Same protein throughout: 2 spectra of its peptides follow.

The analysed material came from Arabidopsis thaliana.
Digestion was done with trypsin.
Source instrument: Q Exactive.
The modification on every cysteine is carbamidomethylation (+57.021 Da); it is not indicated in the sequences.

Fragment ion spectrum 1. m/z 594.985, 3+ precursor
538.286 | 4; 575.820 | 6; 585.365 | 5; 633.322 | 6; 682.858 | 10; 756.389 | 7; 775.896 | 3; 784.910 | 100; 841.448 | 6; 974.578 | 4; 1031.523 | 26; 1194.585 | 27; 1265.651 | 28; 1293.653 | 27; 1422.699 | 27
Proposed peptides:
1. TLGFVDLLRDDYVEK, 99%
Ion assignments:
538.286  y4
575.820  y9++
1265.651  y10
682.858  y11++
756.389  y12++
784.910  y13++
841.448  y14++
633.322  b6
775.896  y13-H2O++

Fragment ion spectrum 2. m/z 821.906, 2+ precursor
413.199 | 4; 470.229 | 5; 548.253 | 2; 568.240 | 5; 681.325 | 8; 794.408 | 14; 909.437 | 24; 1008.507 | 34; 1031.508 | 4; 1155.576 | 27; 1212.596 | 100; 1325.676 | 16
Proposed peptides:
1. ESTLGFVDLLRDDY, 99%
Ion assignments:
568.240  y4
681.325  y5
794.408  y6
909.437  y7
1008.507  y8
1155.576  y9
1212.596  y10
1325.676  y11
470.229  b5-H2O

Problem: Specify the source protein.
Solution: Ribulose bisphosphate carboxylase large chain (rbcL, O03042).

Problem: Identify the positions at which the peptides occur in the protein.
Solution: ESTLGFVDLLRDDY (340-353), TLGFVDLLRDDYVEK (342-356).

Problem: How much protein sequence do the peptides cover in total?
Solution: 17 of 479 residues, which is 4%.